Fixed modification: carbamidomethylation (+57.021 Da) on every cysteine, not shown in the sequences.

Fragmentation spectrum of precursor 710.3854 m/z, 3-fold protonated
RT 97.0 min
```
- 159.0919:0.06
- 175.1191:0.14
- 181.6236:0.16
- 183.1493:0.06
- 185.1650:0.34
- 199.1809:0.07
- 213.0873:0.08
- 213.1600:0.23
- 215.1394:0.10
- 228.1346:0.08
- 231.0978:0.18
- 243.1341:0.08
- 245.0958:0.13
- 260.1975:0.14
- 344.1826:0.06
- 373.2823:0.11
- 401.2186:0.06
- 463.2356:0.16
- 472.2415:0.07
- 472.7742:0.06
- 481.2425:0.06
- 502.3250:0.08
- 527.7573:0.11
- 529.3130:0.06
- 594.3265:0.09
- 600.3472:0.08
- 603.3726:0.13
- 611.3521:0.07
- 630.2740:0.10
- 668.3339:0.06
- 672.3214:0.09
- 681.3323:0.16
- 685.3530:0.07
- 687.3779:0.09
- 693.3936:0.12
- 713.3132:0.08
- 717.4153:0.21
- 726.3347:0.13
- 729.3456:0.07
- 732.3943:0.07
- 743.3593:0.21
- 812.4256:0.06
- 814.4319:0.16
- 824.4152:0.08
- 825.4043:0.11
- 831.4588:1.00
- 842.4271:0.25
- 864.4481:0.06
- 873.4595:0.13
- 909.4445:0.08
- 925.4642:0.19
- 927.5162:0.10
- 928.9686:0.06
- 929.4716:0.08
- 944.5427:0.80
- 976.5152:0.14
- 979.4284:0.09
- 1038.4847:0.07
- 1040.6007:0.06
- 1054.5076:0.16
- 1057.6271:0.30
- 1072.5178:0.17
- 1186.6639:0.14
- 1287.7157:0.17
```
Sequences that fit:
#1 IVENSEAVTEILNNTELLK | 99%
Calculated monoisotopic mass: 2128.1263 Da
Precursor mass error: +3.8 ppm
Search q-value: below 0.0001
Precursor neutral mass: 2128.134 Da
Order not fixed by the main ion series: I1-V2, E3-E6, L18-K19
Assigned peaks:
```
- 159.0919:0.06 ?
- 175.1191:0.14 ?
- 181.6236:0.16 ?
- 183.1493:0.06 ?
- 185.1650:0.34 a2+
- 199.1809:0.07 ?
- 213.0873:0.08 int(TE-H2O)
- 213.1600:0.23 b2+
- 215.1394:0.10 int(EI-CO)
- 228.1346:0.08 int(LN)
- 231.0978:0.18 int(TE)
- 243.1341:0.08 int(EI)
- 245.0958:0.13 ?
- 260.1975:0.14 y2+
- 344.1826:0.06 int(TEI)
- 373.2823:0.11 y3+
- 401.2186:0.06 ?
- 463.2356:0.16 ?
- 472.2415:0.07 ?
- 472.7742:0.06 y8++
- 481.2425:0.06 ?
- 502.3250:0.08 y4+
- 527.7573:0.11 ?
- 529.3130:0.06 y9++
- 594.3265:0.09 ?
- 600.3472:0.08 ?
- 603.3726:0.13 y5+
- 611.3521:0.07 ?
- 630.2740:0.10 ?
- 668.3339:0.06 ?
- 672.3214:0.09 b6+
- 681.3323:0.16 ?
- 685.3530:0.07 ?
- 687.3779:0.09 ?
- 693.3936:0.12 ?
- 713.3132:0.08 ?
- 717.4153:0.21 y6+
- 726.3347:0.13 b7-NH3+
- 729.3456:0.07 ?
- 732.3943:0.07 ?
- 743.3593:0.21 b7+
- 812.4256:0.06 ?
- 814.4319:0.16 y7-NH3+
- 824.4152:0.08 b8-H2O+
- 825.4043:0.11 b8-NH3+
- 831.4588:1.00 y7+
- 842.4271:0.25 b8+
- 864.4481:0.06 ?
- 873.4595:0.13 ?
- 909.4445:0.08 ?
- 925.4642:0.19 b9-H2O+
- 927.5162:0.10 y8-NH3+
- 928.9686:0.06 ?
- 929.4716:0.08 ?
- 944.5427:0.80 y8+
- 976.5152:0.14 ?
- 979.4284:0.09 ?
- 1038.4847:0.07 ?
- 1040.6007:0.06 y9-NH3+
- 1054.5076:0.16 b10-H2O+
- 1057.6271:0.30 y9+
- 1072.5178:0.17 b10+
- 1186.6639:0.14 y10+
- 1287.7157:0.17 y11+
```

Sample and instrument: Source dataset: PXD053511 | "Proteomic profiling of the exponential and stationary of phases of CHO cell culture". The biological material was derived from Cricetulus griseus. Experimental condition: strain: CHO-K1GS (non-antibody producing); material: cell pellet; medium: CD FortiCHO with 4 mM L-glutamine; treatment: cycloheximide before harvest; dose: 100 µg/ml for 5 min; time: 96 h (exponential phase). Protease: trypsin. Setup: Orbitrap Eclipse, HCD.